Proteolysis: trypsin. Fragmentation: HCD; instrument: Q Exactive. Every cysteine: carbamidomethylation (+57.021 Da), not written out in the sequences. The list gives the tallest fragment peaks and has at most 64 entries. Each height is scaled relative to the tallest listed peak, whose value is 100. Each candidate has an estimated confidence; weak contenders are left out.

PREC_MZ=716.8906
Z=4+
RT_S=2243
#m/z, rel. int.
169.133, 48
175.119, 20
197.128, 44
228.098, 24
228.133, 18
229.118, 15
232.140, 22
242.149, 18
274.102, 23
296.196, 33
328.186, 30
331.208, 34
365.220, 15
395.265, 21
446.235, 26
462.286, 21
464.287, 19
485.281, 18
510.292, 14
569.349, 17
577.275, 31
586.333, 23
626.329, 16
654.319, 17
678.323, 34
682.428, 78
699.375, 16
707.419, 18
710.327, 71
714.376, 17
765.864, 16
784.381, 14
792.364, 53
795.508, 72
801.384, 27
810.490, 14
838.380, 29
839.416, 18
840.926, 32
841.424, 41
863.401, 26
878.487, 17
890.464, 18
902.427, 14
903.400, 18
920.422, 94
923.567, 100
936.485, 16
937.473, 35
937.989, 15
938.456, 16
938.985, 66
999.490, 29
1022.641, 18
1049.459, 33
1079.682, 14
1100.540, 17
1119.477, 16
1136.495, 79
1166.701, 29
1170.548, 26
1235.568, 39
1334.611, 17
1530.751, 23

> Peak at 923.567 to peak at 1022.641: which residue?
The gap is 99.074, which matches valine (V), residue mass 99.068.

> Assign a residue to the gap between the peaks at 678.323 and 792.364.
The gap comes to 114.041. The residue that fits is asparagine (N), residue mass 114.043.

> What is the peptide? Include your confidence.
IIRDAILQVGSPAPVVVSEGANTMDVGR (high, 99%)

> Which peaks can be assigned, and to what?
169.133 -> internal PV-CO, 175.119 -> y(1), 197.128 -> internal PV, 228.133 -> internal QV, 232.140 -> y(2), 242.149 -> internal LQ, 274.102 -> internal SEG, 296.196 -> internal PVV, 331.208 -> y(3), 365.220 -> internal PAPV, 395.265 -> internal PVVV, 446.235 -> y(4), 462.286 -> b(8)²⁺, 464.287 -> internal PAPVV, 577.275 -> y(5), 678.323 -> y(6), 682.428 -> b(6), 707.419 -> b(14)-H2O²⁺, 792.364 -> y(7), 795.508 -> b(7), 840.926 -> y(17)-H2O²⁺, 841.424 -> y(17)-H2O²⁺ isotope, 863.401 -> y(8), 903.400 -> y(9)-NH3, 920.422 -> y(9), 923.567 -> b(8), 1022.641 -> b(9), 1049.459 -> y(10), 1119.477 -> y(11)-NH3, 1136.495 -> y(11), 1166.701 -> b(11), 1235.568 -> y(12), 1530.751 -> y(15)

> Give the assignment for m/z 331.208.
m/z 331.208 is due to y(3), that is, the last 3 residues (VGR), charge 1+.

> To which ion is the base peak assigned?
That's b(8) at m/z 923.567, in other words the first 8 residues (IIRDAILQ), charge 1+.